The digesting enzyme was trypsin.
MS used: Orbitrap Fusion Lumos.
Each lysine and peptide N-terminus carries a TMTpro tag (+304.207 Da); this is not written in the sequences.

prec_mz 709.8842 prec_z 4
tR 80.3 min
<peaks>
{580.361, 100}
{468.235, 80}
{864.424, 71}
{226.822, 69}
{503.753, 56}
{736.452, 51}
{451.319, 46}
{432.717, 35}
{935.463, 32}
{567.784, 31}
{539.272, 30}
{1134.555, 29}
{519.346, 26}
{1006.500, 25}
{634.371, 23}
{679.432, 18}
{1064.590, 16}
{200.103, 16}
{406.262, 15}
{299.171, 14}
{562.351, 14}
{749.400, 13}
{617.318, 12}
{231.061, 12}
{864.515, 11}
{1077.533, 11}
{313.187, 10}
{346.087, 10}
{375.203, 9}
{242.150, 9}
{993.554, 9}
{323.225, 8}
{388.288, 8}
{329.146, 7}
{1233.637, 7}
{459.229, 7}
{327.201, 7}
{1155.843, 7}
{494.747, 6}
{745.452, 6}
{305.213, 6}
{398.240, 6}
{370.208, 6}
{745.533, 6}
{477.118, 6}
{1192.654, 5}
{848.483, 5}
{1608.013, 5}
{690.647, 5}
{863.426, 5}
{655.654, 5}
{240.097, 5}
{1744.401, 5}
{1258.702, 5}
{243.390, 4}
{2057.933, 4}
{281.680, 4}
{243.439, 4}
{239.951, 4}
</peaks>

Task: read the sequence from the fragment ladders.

Charge 4+ and m/z 709.8842 put the neutral mass of the precursor at 2835.508 Da.

Here is the y series, read from the C-terminus and starting from water plus a proton (19.018):
y1 451.319: +432.301 = K(+304.21)
y2 580.361: +129.042 = E
y3 679.432: +99.071 = V
y4 736.452: +57.020 = G
y5 864.515: +128.063 = Q
y6 993.554: +129.039 = E
y7 1064.590: +71.036 = A
y8 1192.654: +128.064 = Q
End of the y ladder to MH+: 1643.86 = unidentified residues

Stepping through the b ions from the N-terminus, beginning from a proton (1.007):
b1 406.262: +405.255 = T with the terminal +304.21
b2 519.346: +113.084 = L/I
b3 634.371: +115.025 = D
b4 749.400: +115.029 = D
b5 864.424: +115.024 = D
b6 935.463: +71.039 = A
b7 1006.500: +71.037 = A
b8 1077.533: +71.033 = A
b9 1134.555: +57.022 = G
b10 1233.637: +99.082 = V

From b 1233.637, y 1192.654 and the neutral mass: 411.23 = unidentified residues

From these steps alone: TLDDDAAAGV{411.23}QAEQGVEK. L stands for leucine or isoleucine, which have the same mass.

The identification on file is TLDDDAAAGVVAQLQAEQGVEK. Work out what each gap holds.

The gap of 411.23 is VAQL, calculated 411.248.
Its calculated mass is 2835.511 Da, and the precursor gives 2835.508.

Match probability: 99%
Interpreted peaks: 200.103 = internal AQ; 231.061 = internal DD; 242.150 = internal QL; 281.680 = y2-H2O++; 299.171 = internal VAQ; 305.213 = tag ion; 313.187 = internal AQL; 327.201 = internal AGVV; 329.146 = internal QAE; 346.087 = internal DDD; 370.208 = internal QLQ; 398.240 = internal VVAQ; 406.262 = b1; 451.319 = y1; 519.346 = b2; 562.351 = y2-H2O; 580.361 = y2; 634.371 = b3; 679.432 = y3; 736.452 = y4; 749.400 = b4; 864.424 = b5; 864.515 = y5; 935.463 = b6; 993.554 = y6; 1006.500 = b7; 1064.590 = y7; 1077.533 = b8; 1134.555 = b9; 1192.654 = y8; 1233.637 = b10